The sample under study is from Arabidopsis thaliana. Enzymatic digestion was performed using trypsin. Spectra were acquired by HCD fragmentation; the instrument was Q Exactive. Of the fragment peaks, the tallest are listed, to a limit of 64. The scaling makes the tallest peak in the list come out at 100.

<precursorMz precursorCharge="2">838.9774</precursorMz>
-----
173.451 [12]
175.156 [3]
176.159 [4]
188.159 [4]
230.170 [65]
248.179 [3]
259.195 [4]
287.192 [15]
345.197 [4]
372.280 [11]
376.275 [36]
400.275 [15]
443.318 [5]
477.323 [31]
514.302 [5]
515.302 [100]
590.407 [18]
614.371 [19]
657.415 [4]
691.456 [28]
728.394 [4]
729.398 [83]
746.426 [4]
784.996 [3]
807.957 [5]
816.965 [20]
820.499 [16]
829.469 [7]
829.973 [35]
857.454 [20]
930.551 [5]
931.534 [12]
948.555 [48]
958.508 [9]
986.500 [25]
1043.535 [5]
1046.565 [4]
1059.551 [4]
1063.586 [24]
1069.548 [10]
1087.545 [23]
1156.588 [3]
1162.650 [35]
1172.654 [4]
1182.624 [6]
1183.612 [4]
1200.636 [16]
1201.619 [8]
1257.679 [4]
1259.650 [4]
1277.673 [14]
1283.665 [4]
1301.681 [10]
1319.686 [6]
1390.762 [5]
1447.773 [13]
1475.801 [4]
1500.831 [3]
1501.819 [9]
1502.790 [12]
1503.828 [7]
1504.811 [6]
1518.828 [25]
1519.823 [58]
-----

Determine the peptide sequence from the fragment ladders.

The precursor at m/z 838.9774 with charge 2+ has a neutral mass of 1675.940 Da.

y series read C-terminus first; origin at water plus a proton (19.018):
y1 376.275: +357.257 = K(+229.16)
y2 477.323: +101.048 = T
y3 590.407: +113.084 = L/I
y4 691.456: +101.049 = T
y5 820.499: +129.043 = E
y6 948.555: +128.056 = Q
y7 1063.586: +115.031 = D
y8 1162.650: +99.064 = V
y9 1277.673: +115.023 = D
y10 1390.762: +113.089 = L/I
From the end of the y ladder to the whole peptide (MH+): 286.19 = G with the terminal +229.16

b series, reading in from the N-terminus, initial value a proton (1.007):
b1 287.192: +286.185 = G with the terminal +229.16
b2 400.275: +113.083 = L/I
b3 515.302: +115.027 = D
b4 614.371: +99.069 = V
b5 729.398: +115.027 = D
b6 857.454: +128.056 = Q
b7 986.500: +129.046 = E
b8 1087.545: +101.045 = T
b9 1200.636: +113.091 = L/I
b10 1301.681: +101.045 = T
(MH+ - H2O) less the final b ion: 357.26 = K(+229.16)

The peptide matched here is [+229.1629]-GLDVDQETLTK[+229.1629]; its mass is calculated as 1675.940 Da. The masses do not tell L from I, so that choice is not read from the ladders.

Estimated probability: 99%
Identified fragments: {"515.302": "b_3", "729.398": "b_5", "230.170": "tag ion", "948.555": "y_6", "376.275": "y_1", "829.973": "parent-H2O(2+)", "1162.650": "y_8", "477.323": "y_2", "691.456": "y_4", "986.500": "b_7", "1063.586": "y_7", "1087.545": "b_8", "857.454": "b_6", "614.371": "b_4", "590.407": "y_3", "820.499": "y_5", "1200.636": "b_9", "287.192": "b_1", "400.275": "b_2", "1277.673": "y_9", "931.534": "y_6-NH3", "372.280": "a_2", "1301.681": "b_10", "958.508": "a_7", "1182.624": "b_9-H2O", "1390.762": "y_10", "930.551": "y_6-H2O", "1283.665": "b_10-H2O", "1046.565": "y_7-NH3", "259.195": "a_1", "1059.551": "a_8", "1183.612": "b_9-NH3"}